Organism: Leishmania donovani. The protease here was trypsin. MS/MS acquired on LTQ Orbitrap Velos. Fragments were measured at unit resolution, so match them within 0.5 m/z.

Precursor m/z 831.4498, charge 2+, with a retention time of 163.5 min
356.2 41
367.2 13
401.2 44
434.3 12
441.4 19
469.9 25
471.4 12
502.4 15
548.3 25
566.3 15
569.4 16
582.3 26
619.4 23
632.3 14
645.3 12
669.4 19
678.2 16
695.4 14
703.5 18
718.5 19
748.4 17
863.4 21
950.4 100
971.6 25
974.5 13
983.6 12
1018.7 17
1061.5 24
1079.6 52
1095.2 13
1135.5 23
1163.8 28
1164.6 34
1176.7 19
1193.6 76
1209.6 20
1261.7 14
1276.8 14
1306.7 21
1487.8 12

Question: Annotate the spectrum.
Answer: 401.2 (y3+) | 548.3 (y4+) | 619.4 (y5+) | 748.4 (y6+) | 863.4 (y7+) | 950.4 (y8+) | 1079.6 (y9+) | 1193.6 (y10+) | 1306.7 (y11+) | 356.2 (b3+) | 1261.7 (b11+) | 1487.8 (b13+) | 1061.5 (y9-H2O+) | 566.3 (b5-NH3+) | 695.4 (b6-NH3+) | 441.4 (a4+)

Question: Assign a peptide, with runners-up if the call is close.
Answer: LELLNESDEAFLIR
Confidence: 99%

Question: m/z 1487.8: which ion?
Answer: m/z 1487.8 represents b13+, namely the first 13 residues (LELLNESDEAFLI), charge 1+.

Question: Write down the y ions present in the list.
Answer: y3, y4, y5, y6, y7, y8, y9, y10 and y11.